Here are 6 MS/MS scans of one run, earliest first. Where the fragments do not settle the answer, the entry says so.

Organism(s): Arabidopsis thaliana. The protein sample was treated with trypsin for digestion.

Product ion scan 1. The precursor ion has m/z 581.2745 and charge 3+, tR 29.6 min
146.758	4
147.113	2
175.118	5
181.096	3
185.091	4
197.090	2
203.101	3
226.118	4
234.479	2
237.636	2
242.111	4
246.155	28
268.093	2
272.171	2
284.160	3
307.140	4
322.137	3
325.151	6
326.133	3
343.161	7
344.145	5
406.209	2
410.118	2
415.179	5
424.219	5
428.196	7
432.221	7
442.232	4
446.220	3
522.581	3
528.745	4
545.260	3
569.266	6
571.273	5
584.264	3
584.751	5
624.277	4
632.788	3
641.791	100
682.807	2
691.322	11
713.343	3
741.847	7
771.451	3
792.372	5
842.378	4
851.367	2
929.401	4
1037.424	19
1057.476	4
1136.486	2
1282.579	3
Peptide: GTTTVPQQSH[+57.0215]TDADAR
Reliability: 65%
Also possible: GTTTVPQQSHTD[+57.0215]ADAR - 10%
The site of the modification is ambiguous.
Marked peaks, assuming the first:
m/z 175.118: y1
m/z 181.096: y3++
m/z 185.091: internal TT-H2O
m/z 203.101: internal TT
m/z 226.118: internal PQ
m/z 242.111: b3-H2O
m/z 246.155: y2
m/z 343.161: b4-H2O
m/z 432.221: y4
m/z 442.232: b5-H2O
m/z 584.264: y10-H2O++
m/z 584.751: y10-NH3++
m/z 632.788: y11-H2O++
m/z 641.791: y11++
m/z 682.807: b13-NH3++
m/z 691.322: b13++
m/z 741.847: y13++
m/z 792.372: y14++
m/z 842.378: y7
m/z 929.401: y8
m/z 1057.476: y9
m/z 1282.579: y11

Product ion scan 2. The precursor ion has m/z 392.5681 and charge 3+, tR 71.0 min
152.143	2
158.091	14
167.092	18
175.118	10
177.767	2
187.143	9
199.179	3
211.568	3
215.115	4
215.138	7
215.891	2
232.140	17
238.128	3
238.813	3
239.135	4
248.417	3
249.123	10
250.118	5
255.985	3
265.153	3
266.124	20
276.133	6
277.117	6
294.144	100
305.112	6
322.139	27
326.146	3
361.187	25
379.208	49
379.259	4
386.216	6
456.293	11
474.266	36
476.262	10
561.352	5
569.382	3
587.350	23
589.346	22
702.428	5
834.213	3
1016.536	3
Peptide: H[+57.0215]AIPILLEGR
Reliability: 50%
Also possible: [+57.0215]-HAIPILLEGR - 25%
The site of the modification is ambiguous.
Marked peaks, assuming the first:
m/z 158.091: y1-NH3
m/z 167.092: a1
m/z 175.118: y1
m/z 215.115: y2-NH3
m/z 232.140: y2
m/z 238.128: a2
m/z 266.124: b2
m/z 379.208: b3
m/z 474.266: y4
m/z 476.262: b4
m/z 561.352: a5
m/z 587.350: y5
m/z 589.346: b5
m/z 702.428: b6

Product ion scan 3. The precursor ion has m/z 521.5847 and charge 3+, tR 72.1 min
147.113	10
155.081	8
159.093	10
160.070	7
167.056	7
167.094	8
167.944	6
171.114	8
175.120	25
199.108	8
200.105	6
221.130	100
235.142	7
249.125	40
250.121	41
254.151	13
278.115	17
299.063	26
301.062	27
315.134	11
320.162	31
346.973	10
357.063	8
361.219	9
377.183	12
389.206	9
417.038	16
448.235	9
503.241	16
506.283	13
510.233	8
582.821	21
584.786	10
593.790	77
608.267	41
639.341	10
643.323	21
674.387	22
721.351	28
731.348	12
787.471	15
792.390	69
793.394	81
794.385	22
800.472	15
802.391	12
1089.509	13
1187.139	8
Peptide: NYVPTWAFDH[+57.0215]QK
Reliability: 65%
Also possible: NYVPTWAFD[+57.0215]HQK - 10%
The site of the modification is ambiguous.
Marked peaks, assuming the first:
m/z 147.113: y1
m/z 159.093: imm. W
m/z 250.121: a2
m/z 278.115: b2
m/z 377.183: b3
m/z 584.786: y9-H2O++
m/z 593.790: y9++
m/z 643.323: y10++
m/z 731.348: y5
m/z 802.391: y6
m/z 1089.509: y8

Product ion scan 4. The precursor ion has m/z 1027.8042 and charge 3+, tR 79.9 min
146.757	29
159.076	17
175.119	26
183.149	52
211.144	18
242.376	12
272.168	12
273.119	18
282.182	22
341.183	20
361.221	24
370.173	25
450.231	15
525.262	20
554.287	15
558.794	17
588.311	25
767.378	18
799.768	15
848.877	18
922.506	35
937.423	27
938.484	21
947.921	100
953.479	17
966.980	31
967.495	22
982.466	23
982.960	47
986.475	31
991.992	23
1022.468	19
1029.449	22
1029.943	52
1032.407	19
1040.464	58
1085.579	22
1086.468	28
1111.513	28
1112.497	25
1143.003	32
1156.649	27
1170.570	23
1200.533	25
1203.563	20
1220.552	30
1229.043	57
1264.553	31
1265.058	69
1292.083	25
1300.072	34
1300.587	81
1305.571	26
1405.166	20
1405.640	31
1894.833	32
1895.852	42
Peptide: SANPIAAGDINYPTGYNGH[+57.0215]AGSEFGSDVSR
Reliability: 65%
Marked peaks:
m/z 159.076: b2
m/z 175.119: y1
m/z 183.149: internal PI-CO
m/z 211.144: internal PI
m/z 273.119: b3
m/z 282.182: internal PIA
m/z 361.221: y3
m/z 370.173: b4
m/z 554.287: b6
m/z 767.378: y7
m/z 848.877: y16++
m/z 947.921: y18++
m/z 1022.468: y10-H2O
m/z 1029.449: y19++
m/z 1029.943: y19++ isotope
m/z 1040.464: y10
m/z 1086.468: y20++
m/z 1111.513: y11
m/z 1143.003: y21++
m/z 1200.533: y22++
m/z 1229.043: y23++
m/z 1264.553: y24++
m/z 1265.058: y24++ isotope
m/z 1300.072: y25++
m/z 1305.571: y12
m/z 1405.166: y27++
m/z 1894.833: y18
m/z 1895.852: y18 isotope

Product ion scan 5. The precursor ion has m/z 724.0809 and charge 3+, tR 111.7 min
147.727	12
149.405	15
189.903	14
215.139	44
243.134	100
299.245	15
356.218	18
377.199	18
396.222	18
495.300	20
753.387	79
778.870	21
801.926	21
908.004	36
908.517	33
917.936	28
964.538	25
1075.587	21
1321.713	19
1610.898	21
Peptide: LELPVQAVLNLQVPVEH[+57.0215]SK
Reliability: 30%
Also possible: LELPVQAVLNLQVPVE[+57.0215]HSK - 5%
The site of the modification is ambiguous.
Marked peaks, assuming the first:
m/z 215.139: a2
m/z 243.134: b2
m/z 356.218: b3
m/z 377.199: y6++
m/z 396.222: internal PVQA
m/z 753.387: y6
m/z 908.004: y16++
m/z 964.538: y17++
m/z 1075.587: y9-H2O

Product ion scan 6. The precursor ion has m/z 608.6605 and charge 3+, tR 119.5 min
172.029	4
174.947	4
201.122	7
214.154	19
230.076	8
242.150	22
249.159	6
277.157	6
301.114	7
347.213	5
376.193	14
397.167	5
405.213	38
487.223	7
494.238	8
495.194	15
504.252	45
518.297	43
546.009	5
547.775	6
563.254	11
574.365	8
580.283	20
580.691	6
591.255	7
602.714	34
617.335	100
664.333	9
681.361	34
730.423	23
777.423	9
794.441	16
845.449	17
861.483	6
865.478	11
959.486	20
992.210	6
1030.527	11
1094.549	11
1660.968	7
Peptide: [+57.0215]-LAYLYLANDILQNSR
Reliability: 70%
Marked peaks:
m/z 214.154: a2
m/z 230.076: internal ND
m/z 242.150: b2
m/z 301.114: internal AND
m/z 376.193: y3
m/z 405.213: b3
m/z 487.223: y4-NH3
m/z 504.252: y4
m/z 518.297: b4
m/z 617.335: y5
m/z 681.361: b5
m/z 730.423: y6
m/z 794.441: b6
m/z 845.449: y7
m/z 865.478: b7
m/z 959.486: y8
m/z 1030.527: y9
m/z 1094.549: b9